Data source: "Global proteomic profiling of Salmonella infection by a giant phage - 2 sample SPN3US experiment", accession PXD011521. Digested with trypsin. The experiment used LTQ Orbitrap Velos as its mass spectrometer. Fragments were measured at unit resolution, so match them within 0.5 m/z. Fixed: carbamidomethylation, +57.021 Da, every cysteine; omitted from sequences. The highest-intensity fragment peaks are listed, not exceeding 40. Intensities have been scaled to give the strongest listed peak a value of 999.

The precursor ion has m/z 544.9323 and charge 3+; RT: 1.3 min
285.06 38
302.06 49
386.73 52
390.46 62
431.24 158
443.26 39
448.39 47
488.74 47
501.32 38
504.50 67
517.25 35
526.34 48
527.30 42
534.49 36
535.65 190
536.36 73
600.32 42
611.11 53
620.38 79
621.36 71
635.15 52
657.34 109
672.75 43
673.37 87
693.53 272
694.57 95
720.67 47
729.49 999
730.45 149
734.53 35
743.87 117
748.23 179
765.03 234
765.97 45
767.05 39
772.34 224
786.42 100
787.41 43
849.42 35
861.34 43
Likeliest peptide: DEFGGELIDGGPWLK [very high]
Modified residues: none
Formula: C75H109N17O24
Theoretical neutral mass: 1631.7831 Da
Error: -4.9 ppm
Intensity explained: 26%
Backbone bonds with an ion: 6 of 14
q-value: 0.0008
Precursor neutral mass: 1631.775 Da
Residues the ladder does not order: D1-E6, G11-L14
Identified fragments: 600.32 y5 | 657.34 y6 +G | 772.34 y7 +D | 386.73 y7 2+ | 443.26 y8 2+ +I | 635.15 b6 | 748.23 b7 +L | 861.34 b8 +I | 488.74 b9 2+ +D | 517.25 b10 2+ +G | 743.87 b14 2+ | 431.24 b8 2+ or b4-H2O